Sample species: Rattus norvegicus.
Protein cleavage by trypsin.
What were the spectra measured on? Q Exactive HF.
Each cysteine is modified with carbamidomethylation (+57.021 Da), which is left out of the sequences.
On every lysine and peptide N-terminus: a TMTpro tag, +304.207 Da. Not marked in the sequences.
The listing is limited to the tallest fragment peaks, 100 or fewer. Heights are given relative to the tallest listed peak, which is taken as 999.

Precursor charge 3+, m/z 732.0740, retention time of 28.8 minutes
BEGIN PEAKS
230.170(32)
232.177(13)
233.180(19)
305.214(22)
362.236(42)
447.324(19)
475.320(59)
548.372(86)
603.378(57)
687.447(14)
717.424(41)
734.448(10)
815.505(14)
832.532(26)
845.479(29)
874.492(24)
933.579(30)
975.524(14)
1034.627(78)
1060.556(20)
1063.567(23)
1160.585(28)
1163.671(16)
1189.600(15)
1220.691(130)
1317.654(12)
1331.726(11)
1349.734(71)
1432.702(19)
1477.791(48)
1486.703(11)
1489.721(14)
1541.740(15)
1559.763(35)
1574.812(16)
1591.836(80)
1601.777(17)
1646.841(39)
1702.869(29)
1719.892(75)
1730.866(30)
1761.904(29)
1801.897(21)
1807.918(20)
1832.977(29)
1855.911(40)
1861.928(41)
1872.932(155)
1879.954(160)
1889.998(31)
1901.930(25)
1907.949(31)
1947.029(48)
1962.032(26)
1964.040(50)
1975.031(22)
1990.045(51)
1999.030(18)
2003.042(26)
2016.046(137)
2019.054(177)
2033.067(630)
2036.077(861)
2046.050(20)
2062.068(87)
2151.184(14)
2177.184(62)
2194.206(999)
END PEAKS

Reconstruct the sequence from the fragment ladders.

Precursor at m/z 732.0740 and 3+, hence neutral mass 2193.200 Da.

We read the y series from the C-terminus, starting from water plus a proton (19.018):
y2 548.372: +529.354 = perhaps K(+304.21) + P (order unknown)
y? 832.532: +284.160 = perhaps Q + R (order unknown)
y? 933.579: +101.047 = T
y? 1034.627: +101.048 = T
y? 1163.671: +129.044 = E
y? 1220.691: +57.020 = G
y? 1349.734: +129.043 = E
y? 1477.791: +128.057 = Q
y? 1591.836: +114.045 = N
y? 1719.892: +128.056 = Q
y? 1832.977: +113.085 = L/I
The whole peptide (MH+) lies 361.23 above the last y ion, matching G with the terminal +304.21

Reading the b ions from the N-terminus, with a proton (1.007) as the start:
b1 362.236: +361.229 = G with the terminal +304.21
b2 475.320: +113.084 = L/I
b3 603.378: +128.058 = Q
b4 717.424: +114.046 = N
b5 845.479: +128.055 = Q
b? 1160.585: +315.106 = perhaps E + W (order unknown)
b? 1646.841: +486.256 = residues left unassigned
Gap from the last b ion to MH+ - H2O: 529.36 = perhaps K(+304.21) + P (order unknown)

Reading, N- to C-terminus: GLQNQEGETT<284.160><529.354> (unresolved stretches are given as masses). Each L may be isoleucine.

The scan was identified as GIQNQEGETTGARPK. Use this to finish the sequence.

284.160 Da is GAR, whose residues add up to 284.160.
529.354 Da is PK(tmtpro), whose residues add up to 529.355.
Its calculated mass is 2193.200 Da, and the precursor gives 2193.200.

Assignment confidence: 99%
Peak assignments:
m/z 305.214: whole tag
m/z 362.236: b1
m/z 447.324: a2
m/z 475.320: b2
m/z 548.372: y2
m/z 603.378: b3
m/z 687.447: y3-NH3
m/z 717.424: b4
m/z 815.505: y5-NH3
m/z 832.532: y5
m/z 845.479: b5
m/z 933.579: y6
m/z 1034.627: y7
m/z 1160.585: b8
m/z 1163.671: y8
m/z 1220.691: y9
m/z 1331.726: y10-H2O
m/z 1349.734: y10
m/z 1477.791: y11
m/z 1574.812: y12-NH3
m/z 1591.836: y12
m/z 1646.841: b13
m/z 1702.869: y13-NH3
m/z 1719.892: y13
m/z 1832.977: y14
m/z 2194.206: prec